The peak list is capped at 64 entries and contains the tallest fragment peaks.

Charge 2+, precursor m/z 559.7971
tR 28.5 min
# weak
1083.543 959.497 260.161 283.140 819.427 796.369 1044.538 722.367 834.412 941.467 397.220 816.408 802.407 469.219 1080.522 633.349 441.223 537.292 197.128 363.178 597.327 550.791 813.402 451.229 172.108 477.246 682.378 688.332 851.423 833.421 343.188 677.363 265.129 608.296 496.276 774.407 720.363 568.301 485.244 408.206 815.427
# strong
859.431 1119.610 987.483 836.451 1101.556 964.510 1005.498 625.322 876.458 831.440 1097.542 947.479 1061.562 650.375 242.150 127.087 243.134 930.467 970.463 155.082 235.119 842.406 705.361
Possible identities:
- GPQWRPHQL [very high, 99%]
Modified residues: none
Elemental formula: C51H75N17O12
Calculated mass: 1117.5781 Da
Error: +1.4 ppm
Intensity explained: 65%
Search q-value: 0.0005
From protein: Iron-sulfur clusters transporter ABCB7, mitochondrial (ABCB7, O75027)
Organism: Homo sapiens
Precursor neutral mass: 1117.580 Da
Order not shown by the fragments: none
Annotation: 127.087 -> a2, 155.082 -> b2, 235.119 -> internal PH, 242.150 -> y2-H2O, 243.134 -> y2-NH3, 260.161 -> y2, 265.129 -> b3-H2O, 283.140 -> b3, 343.188 -> internal WR, 363.178 -> internal PHQ, 397.220 -> y3, 441.223 -> a4, 469.219 -> b4, 477.246 -> y4-NH3, 485.244 -> b8-H2O^2, 550.791 -> precursor-H2O^2, 568.301 -> internal PQWR, 597.327 -> a5, 608.296 -> b5-NH3, 625.322 -> b5, 633.349 -> y5-NH3, 650.375 -> y5, 722.367 -> b6, 802.407 -> internal PQWRPH, 819.427 -> y6-NH3, 831.440 -> a7, 836.451 -> y6, 842.406 -> b7-NH3, 859.431 -> b7, 947.479 -> y7-NH3, 959.497 -> a8, 964.510 -> y7, 970.463 -> b8-NH3, 987.483 -> b8, 1044.538 -> y8-NH3, 1061.562 -> y8

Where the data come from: Organism: Homo sapiens. Experimental condition: strain: C1R.B*07:02; material: B-lymphoblastoid cells; genotype: transfected with HLA-B*07:02; treatment: uninfected; extract: HLA class I peptides immunopurified with W6/32 antibody; fraction: pool 5. The peptides under study were measured in the absence of a protease digestion step. Instrument = Q Exactive.